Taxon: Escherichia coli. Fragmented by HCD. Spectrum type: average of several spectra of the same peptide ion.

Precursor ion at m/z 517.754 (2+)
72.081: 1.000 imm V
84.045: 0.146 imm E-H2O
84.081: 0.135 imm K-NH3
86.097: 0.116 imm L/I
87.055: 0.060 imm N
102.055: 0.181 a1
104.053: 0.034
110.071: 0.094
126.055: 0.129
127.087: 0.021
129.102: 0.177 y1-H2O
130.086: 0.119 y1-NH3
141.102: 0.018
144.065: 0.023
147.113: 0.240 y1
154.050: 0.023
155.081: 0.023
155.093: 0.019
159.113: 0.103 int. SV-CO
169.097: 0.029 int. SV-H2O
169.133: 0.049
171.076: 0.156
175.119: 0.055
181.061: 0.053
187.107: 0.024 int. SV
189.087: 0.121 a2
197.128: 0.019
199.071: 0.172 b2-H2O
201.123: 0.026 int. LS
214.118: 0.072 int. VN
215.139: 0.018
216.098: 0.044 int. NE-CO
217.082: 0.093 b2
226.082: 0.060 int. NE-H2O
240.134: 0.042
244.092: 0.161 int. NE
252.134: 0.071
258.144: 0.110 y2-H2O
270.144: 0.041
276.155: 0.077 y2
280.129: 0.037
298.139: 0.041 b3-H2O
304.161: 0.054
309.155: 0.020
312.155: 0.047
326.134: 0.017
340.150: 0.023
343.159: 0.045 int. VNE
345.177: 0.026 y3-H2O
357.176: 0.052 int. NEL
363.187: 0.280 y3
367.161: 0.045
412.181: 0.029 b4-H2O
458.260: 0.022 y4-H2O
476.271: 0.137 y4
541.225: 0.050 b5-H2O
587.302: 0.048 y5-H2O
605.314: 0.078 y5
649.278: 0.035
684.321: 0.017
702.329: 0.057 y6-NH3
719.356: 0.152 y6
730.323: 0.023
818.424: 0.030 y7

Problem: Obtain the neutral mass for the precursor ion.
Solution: Taking the proton mass 1.00728 off the m/z and then multiplying by 2 gives 1033.493 Da.

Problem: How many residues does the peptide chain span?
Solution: It has 9 residues.

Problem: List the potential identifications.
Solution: ESVNELSEK
Assignment confidence: 99%

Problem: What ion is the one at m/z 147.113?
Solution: The ion y1 accounts for m/z 147.113: the last residue (K), charge 1+.

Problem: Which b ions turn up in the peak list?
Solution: b2.